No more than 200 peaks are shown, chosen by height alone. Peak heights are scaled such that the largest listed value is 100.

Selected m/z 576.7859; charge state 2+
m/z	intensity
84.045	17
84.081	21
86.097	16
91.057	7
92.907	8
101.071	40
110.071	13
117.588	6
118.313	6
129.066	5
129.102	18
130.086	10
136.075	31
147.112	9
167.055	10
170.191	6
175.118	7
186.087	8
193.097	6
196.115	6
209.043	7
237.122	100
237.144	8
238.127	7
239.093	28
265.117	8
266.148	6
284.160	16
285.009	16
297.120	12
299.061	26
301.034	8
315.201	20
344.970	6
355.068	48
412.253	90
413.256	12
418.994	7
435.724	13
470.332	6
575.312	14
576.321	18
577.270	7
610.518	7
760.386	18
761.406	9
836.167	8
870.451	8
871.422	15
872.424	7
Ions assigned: 147.112 y1 +K; 315.201 y3 +PA; 412.253 y4 +P; 760.386 y7 +GQY; 265.117 b2 +TY; 129.102 y1-H2O; 130.086 y1-NH3; 871.422 y8-NH3; 237.122 a2; 186.087 int QG; 266.148 int PPA; 84.045 imm. Q-NH3; 84.081 imm. K-NH3; 101.071 imm. Q; 136.075 imm. Y; 238.127 a2 M+1; 413.256 y4 M+1; 872.424 y8-NH3 M+1
Proposed sequence: TYQGQYPPAK (99%)
Chemical formula: C53H77N13O16
Calculated mass: 1151.5611 Da
Precursor mass error: -3.4 ppm
Share of listed intensity explained: 54%
Bonds covered: 5 of 9
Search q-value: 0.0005
Protein's organism: Nitrospira moscoviensis
Measured neutral mass: 1151.557 Da
Order taken from the database: T1-Y2, G4-Y6, P8-A9

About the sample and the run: Sample species: Nitrospira moscoviensis. Digestion: trypsin. Instrument = Q Exactive.